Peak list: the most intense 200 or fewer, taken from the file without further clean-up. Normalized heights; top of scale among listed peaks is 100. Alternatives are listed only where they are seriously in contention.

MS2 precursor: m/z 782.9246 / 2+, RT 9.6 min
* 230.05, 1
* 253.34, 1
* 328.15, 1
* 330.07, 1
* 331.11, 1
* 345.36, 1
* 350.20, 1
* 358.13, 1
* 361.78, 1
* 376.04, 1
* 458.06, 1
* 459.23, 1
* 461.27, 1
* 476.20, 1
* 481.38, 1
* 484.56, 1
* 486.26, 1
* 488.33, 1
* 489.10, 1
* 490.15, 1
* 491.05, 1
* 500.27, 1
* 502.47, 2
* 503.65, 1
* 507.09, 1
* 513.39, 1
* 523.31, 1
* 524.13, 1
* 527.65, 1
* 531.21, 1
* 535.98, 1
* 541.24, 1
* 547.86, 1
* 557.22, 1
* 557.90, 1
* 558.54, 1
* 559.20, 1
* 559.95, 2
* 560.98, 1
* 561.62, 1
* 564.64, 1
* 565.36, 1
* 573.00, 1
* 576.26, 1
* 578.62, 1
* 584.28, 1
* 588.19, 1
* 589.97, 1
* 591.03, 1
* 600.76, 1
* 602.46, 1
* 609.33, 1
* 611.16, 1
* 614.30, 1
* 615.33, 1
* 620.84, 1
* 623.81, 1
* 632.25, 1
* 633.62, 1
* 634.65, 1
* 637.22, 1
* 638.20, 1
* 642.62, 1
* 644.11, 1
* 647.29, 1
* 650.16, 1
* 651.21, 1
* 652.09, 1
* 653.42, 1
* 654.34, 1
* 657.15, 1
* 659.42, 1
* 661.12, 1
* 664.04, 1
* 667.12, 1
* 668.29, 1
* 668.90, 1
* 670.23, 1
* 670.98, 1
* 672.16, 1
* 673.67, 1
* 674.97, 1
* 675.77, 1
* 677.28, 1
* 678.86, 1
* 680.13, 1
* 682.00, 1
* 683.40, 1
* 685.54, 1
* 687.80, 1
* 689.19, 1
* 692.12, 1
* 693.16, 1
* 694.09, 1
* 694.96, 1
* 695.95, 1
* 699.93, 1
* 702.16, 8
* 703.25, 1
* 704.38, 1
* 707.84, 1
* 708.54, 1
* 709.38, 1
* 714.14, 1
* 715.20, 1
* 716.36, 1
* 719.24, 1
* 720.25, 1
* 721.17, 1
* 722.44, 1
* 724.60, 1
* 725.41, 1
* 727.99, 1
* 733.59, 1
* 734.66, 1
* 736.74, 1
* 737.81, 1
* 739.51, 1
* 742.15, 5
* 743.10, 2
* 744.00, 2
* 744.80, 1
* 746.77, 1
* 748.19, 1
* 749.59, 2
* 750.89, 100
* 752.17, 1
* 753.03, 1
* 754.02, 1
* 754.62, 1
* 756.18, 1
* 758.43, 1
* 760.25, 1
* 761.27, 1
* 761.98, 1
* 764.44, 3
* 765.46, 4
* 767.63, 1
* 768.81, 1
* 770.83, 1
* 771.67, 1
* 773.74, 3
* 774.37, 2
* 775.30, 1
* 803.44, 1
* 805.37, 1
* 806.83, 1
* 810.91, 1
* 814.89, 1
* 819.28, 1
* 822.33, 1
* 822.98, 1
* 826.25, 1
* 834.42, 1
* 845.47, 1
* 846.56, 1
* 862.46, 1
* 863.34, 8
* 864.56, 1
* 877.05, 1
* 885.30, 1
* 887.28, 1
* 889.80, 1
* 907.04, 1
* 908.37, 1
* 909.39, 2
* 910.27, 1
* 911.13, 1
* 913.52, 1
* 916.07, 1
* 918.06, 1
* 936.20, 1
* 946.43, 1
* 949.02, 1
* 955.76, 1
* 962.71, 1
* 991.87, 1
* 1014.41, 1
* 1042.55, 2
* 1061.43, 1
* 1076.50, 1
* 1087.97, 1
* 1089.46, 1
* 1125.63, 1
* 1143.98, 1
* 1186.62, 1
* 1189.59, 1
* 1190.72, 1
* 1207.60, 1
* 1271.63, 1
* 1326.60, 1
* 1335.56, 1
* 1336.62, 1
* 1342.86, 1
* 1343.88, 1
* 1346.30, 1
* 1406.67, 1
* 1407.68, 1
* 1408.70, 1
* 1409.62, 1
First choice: [+229.1629]-QQQEK[+42.0106]EM[+15.9949]K[+229.1629] (prob. 0.90)
Modified residues: a TMT 6/10/11-plex tag on the N-terminus, acetylation on K5, oxidation on M7 and a TMT 6/10/11-plex tag on K8
Molecular formula: C60[13C]8H115N15[15N]2O22S
Precursor error: +0.9 ppm
Matched intensity: 1%
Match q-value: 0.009
Measured neutral mass: 1563.835 Da
Order not fixed by the main ion series: Q1-K8
Peak labels:
precursor-H2O++: 773.74

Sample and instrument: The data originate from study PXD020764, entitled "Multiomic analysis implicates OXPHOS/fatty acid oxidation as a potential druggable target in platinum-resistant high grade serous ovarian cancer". Material from Homo sapiens was analysed. Protease: trypsin. MS/MS on Orbitrap Fusion, fragmentation by CID. Fragment m/z values are accurate only to about 0.5.